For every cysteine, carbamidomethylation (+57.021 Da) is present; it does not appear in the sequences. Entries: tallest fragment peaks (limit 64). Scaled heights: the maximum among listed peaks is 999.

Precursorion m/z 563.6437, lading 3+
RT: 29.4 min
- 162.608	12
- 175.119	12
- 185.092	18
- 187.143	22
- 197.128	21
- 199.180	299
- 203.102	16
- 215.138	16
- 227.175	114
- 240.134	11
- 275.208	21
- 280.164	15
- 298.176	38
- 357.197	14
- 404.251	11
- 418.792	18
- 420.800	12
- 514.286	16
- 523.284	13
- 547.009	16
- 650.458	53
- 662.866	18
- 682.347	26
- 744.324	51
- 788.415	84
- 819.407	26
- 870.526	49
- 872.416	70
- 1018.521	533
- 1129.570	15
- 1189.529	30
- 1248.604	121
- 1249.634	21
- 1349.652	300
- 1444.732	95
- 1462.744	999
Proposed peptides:
* IILTTEPMKEEEKK [confident]
Molecular formula: C74H129N17O25S
Explained intensity: 85%
Bonds covered: 7 of 13
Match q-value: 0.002
Residues whose order the peaks leave open: T5-E6, P7-E11
Annotated peaks:
- 162.608	12 <none>
- 175.119	12 <none>
- 185.092	18 <TT-H2O internal>
- 187.143	22 <LT-CO internal>
- 197.128	21 <LT-H2O internal>
- 199.180	299 <a2>
- 203.102	16 <TT internal>
- 215.138	16 <LT internal>
- 227.175	114 <b2>
- 240.134	11 <none>
- 275.208	21 <y2>
- 280.164	15 <none>
- 298.176	38 <none>
- 357.197	14 <PMK internal>
- 404.251	11 <y3>
- 418.792	18 <none>
- 420.800	12 <none>
- 514.286	16 <none>
- 523.284	13 <none>
- 547.009	16 <none>
- 650.458	53 <none>
- 662.866	18 <none>
- 682.347	26 <none>
- 744.324	51 <PMKEEE internal>
- 788.415	84 <y13++>
- 819.407	26 <none>
- 870.526	49 <none>
- 872.416	70 <none>
- 1018.521	533 <y8>
- 1129.570	15 <none>
- 1189.529	30 <none>
- 1248.604	121 <y10>
- 1249.634	21 <none>
- 1349.652	300 <y11>
- 1444.732	95 <y12-H2O>
- 1462.744	999 <y12>

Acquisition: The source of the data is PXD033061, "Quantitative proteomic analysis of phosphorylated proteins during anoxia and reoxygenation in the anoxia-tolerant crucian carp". The sample comes from Carassius carassius. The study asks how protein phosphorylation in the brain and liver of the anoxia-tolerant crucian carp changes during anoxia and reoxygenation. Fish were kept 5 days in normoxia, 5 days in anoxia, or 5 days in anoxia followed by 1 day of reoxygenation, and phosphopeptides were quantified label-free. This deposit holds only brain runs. Experimental condition: material: brain; extract: phosphopeptides (TiO2 enrichment). The proteins were cleaved with trypsin. Spectra were acquired on Q Exactive.